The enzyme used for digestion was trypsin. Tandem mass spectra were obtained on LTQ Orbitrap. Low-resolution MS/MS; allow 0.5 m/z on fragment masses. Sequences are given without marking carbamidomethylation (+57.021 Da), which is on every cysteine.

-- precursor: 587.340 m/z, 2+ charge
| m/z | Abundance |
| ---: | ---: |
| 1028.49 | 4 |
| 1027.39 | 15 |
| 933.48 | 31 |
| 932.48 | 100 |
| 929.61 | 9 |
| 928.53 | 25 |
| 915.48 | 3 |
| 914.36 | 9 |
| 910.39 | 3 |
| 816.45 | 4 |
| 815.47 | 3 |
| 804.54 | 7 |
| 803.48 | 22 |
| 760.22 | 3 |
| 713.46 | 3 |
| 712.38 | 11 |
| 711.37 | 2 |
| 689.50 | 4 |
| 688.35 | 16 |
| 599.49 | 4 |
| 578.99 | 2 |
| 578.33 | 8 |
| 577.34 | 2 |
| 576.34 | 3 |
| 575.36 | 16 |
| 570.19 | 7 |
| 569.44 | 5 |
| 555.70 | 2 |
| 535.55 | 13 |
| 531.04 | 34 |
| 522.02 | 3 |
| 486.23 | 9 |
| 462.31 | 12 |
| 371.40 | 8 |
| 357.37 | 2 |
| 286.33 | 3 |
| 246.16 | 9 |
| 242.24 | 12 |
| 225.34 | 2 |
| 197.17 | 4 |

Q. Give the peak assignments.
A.
  246.16 y2 +VK
  462.31 y4 +SE
  575.36 y5 +L
  688.35 y6 +I
  803.48 y7 +D
  932.48 y8 +E
  531.04 y9++ +K
  242.24 b2 +LK
  486.23 b4 +ED
  599.49 b5 +I
  712.38 b6 +L
  928.53 b8 +SE
  578.33 parent-H2O++
  576.34 y5 13C
  689.50 y6 13C
  713.46 b6 13C
  804.54 y7 13C
  929.61 b8 13C
  933.48 y8 13C

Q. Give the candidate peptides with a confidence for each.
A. LKEDILSEVK, confident